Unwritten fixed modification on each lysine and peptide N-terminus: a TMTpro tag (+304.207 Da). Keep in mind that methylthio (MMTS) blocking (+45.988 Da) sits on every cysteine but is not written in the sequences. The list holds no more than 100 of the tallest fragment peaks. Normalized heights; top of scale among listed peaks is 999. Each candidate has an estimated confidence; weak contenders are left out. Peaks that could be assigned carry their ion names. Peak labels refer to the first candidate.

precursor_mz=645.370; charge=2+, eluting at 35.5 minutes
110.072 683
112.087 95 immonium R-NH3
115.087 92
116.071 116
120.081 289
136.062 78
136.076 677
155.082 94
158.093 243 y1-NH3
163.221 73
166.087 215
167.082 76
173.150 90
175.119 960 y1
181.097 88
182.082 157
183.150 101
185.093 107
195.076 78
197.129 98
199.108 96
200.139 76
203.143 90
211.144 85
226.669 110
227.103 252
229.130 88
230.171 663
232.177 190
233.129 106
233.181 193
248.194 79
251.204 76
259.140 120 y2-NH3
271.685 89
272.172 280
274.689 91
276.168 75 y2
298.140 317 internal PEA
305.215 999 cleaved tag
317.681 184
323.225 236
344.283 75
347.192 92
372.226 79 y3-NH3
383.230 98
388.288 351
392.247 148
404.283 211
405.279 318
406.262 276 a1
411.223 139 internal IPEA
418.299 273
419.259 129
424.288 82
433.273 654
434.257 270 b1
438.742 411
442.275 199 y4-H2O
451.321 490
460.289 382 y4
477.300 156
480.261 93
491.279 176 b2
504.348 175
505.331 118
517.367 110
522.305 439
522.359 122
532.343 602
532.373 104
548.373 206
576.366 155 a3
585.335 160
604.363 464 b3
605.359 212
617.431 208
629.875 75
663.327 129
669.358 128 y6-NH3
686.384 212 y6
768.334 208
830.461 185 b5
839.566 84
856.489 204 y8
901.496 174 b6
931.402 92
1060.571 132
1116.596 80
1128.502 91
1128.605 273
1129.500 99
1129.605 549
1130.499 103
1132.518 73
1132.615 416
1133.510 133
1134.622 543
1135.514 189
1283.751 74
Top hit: EGIPEALTR
Estimated probability: 0.99
Mods: only the fixed ones | Theoretical neutral mass: 1288.7312 Da | Matched intensity: 27% | Backbone bonds with an ion: 7 of 8 | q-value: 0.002 | Protein: ATP-citrate synthase (ACLY, P53396) | Taxon: Homo sapiens | Measured neutral mass: 1288.725 Da | Specificity: one end was not made by the enzyme

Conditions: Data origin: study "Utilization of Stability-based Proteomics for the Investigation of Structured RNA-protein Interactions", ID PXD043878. Taxon: Homo sapiens. Recorded for this sample: strain: LNCaP; material: nuclear lysate. Cleaved with trypsin. The mass spectrometer used was Orbitrap Exploris 480, with HCD as the fragmentation method.